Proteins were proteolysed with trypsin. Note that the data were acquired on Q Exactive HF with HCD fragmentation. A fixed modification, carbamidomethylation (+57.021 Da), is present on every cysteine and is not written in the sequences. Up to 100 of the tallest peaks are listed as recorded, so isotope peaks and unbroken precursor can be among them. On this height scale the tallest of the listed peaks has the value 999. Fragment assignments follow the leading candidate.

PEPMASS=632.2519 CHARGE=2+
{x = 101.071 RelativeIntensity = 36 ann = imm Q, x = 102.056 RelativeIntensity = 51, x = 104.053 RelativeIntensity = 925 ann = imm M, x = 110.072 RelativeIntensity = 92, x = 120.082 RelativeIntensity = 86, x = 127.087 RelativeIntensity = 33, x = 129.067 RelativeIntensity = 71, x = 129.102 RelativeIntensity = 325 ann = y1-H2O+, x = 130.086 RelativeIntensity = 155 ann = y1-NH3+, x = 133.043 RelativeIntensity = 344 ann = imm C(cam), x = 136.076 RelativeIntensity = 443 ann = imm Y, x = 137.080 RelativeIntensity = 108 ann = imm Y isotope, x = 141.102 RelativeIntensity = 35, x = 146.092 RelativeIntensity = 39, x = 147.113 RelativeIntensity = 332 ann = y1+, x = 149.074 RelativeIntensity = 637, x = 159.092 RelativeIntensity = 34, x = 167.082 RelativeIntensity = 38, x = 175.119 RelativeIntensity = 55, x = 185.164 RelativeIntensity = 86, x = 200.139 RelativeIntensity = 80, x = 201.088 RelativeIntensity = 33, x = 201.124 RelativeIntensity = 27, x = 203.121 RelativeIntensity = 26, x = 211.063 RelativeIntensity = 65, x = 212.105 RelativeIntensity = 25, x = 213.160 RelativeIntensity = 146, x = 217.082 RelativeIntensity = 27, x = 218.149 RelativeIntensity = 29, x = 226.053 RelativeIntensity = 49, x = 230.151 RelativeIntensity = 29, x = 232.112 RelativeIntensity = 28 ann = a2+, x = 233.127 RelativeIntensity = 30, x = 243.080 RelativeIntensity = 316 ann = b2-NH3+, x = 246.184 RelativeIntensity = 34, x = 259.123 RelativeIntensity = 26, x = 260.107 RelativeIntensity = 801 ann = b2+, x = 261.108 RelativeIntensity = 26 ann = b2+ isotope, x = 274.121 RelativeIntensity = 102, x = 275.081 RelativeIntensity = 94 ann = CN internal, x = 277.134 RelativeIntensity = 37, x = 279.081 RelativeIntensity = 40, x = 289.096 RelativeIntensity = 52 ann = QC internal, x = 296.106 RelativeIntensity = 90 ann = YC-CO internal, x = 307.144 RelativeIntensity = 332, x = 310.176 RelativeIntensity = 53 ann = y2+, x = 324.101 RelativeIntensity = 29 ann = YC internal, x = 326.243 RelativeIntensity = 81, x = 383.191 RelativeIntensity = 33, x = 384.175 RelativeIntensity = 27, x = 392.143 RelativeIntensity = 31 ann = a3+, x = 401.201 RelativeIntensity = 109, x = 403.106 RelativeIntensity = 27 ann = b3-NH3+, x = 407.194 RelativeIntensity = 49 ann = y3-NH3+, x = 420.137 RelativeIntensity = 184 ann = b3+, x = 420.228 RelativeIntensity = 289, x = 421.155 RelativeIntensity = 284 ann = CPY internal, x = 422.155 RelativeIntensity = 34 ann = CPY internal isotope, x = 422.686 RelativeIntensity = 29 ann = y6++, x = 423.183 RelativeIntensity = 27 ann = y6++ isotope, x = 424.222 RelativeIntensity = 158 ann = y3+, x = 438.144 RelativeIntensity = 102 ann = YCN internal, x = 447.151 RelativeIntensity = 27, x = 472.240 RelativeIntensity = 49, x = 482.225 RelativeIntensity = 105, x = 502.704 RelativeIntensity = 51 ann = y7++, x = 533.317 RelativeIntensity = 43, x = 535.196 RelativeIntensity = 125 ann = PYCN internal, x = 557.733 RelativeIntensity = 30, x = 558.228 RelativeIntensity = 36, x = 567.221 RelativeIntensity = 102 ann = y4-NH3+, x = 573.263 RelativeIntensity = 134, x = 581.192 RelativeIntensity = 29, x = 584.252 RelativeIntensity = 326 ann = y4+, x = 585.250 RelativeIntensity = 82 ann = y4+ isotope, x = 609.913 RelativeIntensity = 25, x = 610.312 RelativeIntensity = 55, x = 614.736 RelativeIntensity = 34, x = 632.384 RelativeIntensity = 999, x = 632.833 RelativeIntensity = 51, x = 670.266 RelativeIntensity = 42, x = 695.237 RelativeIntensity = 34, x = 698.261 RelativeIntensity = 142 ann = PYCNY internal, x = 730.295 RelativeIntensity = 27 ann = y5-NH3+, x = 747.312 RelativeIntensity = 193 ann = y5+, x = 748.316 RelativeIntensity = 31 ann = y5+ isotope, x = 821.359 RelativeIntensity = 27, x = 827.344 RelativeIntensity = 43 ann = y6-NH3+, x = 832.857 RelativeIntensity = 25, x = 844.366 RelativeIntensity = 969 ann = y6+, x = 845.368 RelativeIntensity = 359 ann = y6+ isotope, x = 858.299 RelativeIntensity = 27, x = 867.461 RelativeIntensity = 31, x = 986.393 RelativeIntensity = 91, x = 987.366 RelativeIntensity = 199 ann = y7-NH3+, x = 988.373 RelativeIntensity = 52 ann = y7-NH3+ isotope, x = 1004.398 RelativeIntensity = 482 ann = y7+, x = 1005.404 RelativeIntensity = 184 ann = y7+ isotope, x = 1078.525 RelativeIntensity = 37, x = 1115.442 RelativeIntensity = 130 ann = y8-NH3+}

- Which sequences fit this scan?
  MQCPYCNYK
Certainty: 0.99